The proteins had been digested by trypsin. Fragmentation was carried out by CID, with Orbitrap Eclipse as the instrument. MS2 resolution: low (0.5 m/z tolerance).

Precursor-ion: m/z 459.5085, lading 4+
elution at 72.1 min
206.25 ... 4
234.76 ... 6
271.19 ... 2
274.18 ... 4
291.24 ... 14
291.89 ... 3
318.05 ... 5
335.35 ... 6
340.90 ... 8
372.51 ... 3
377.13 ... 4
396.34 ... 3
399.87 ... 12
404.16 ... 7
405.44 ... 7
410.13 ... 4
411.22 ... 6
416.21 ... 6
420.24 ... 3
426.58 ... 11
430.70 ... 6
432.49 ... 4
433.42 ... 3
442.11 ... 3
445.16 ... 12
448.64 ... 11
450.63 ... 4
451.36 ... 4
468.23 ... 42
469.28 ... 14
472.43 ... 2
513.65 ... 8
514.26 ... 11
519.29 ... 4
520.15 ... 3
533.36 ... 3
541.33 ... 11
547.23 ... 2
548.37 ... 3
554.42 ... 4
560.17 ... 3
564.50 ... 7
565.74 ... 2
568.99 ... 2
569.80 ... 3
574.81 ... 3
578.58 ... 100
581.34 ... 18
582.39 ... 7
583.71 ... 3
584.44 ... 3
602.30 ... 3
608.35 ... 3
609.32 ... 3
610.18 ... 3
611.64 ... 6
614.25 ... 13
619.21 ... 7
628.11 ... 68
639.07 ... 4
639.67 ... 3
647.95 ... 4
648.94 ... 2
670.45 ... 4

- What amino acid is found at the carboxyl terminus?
  Residue: arginine (R).

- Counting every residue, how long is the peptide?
  Residue count: 13.

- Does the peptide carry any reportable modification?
  Yes, the peptide is modified: a TMTpro tag on the N-terminus.

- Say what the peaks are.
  {"y2": 274.18, "y3": 411.22, "y4": 468.23, "y5": 581.34, "y5²⁺": 291.24, "b1": 404.16, "b2": 541.33, "b4²⁺": 399.87, "b6²⁺": 514.26, "b7²⁺": 578.58, "b8²⁺": 628.11, "y4 iso1": 469.28, "y5 iso1": 582.39}

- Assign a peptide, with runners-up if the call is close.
  (+304.21)-VHQEIDEVIGHVR
Match confidence: near certain, 99%

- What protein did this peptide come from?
  Cytochrome P450 2D26 (Cyp2d26, Q8CIM7), residues 334 to 346.

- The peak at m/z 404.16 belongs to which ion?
  m/z 404.16 is assigned as b1, that is, the first residue (V), charge 1+.

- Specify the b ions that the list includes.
  b1, b2, b4, b6, b7 and b8.

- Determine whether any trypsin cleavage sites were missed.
  None present.